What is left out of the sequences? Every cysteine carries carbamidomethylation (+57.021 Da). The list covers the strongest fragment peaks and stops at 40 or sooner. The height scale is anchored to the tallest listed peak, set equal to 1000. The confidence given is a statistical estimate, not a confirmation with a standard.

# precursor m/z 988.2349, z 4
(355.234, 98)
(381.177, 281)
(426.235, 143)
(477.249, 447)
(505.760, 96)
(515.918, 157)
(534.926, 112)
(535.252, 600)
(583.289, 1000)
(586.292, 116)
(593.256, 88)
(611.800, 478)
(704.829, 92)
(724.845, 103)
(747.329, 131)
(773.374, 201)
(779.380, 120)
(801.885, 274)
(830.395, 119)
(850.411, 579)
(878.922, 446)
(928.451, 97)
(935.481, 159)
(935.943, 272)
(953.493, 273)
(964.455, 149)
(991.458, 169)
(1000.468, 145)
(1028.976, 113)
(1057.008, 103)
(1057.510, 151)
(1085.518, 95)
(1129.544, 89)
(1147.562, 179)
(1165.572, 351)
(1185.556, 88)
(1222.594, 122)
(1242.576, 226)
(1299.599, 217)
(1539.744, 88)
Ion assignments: none
Likeliest peptide: no confident match
Observed mass: 3948.910 Da

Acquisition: The biological source of the sample is Homo sapiens. Sample details: strain: HEK293; material: immunoprecipitated MAVS protein gel band; genotype: MAVS overexpression (plasmid transfection); time: 24 h after transfection; extract: MAVS immunoprecipitation, in-gel trypsin digest. Enzymatic digestion was performed using trypsin. These are HCD spectra acquired on Orbitrap Exploris 480.